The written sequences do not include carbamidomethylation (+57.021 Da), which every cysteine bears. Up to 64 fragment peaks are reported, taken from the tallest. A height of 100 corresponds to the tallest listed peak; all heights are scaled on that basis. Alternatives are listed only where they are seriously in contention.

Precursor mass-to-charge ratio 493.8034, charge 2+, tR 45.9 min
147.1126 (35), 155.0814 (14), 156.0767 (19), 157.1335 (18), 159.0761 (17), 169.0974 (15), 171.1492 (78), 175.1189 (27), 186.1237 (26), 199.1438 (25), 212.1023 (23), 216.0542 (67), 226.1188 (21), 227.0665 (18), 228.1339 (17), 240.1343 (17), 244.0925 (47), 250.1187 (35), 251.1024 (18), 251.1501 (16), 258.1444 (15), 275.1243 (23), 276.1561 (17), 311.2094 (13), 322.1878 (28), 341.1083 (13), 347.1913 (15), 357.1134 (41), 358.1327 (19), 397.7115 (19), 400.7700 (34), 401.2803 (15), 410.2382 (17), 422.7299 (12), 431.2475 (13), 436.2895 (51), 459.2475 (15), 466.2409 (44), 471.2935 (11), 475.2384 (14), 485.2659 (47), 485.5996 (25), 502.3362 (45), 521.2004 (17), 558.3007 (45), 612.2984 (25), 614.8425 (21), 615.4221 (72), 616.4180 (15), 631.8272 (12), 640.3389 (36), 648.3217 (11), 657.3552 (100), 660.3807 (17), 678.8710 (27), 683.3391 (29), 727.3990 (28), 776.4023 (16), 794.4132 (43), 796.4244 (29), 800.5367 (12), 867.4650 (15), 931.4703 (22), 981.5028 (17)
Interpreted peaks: y1 = 175.1189, y3 = 401.2803, y4 = 502.3362, y5 = 615.4221, b3 = 258.1444, b5 = 485.2659, b3-H2O = 240.1343
Call: LSGNLTLLR (probable)
Molecular formula: C43H79N13O13; Calculated mass: 985.5920 Da; Share of listed intensity explained: 14%; Bonds covered: 5 of 8; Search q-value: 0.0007; Species: Bos taurus; Precursor neutral mass: 985.592 Da
Probable second peptide in the scan: DQNYPGAIAIHHPNVAEK (4+), giving y1 = 147.1126, b2 = 244.0925, y2 = 276.1561, y3 = 347.1913, b3 = 358.1327, b4 = 521.2004, y6 = 657.3552, y7 = 794.4132, y8 = 931.4703

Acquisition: Sampled organism(s): Bos taurus. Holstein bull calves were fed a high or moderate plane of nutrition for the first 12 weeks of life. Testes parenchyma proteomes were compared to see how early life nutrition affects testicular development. Sample conditions: material: testes parenchyma. Proteins were subjected to digestion with trypsin. The mass spectrometer used was Q Exactive, with HCD as the fragmentation method.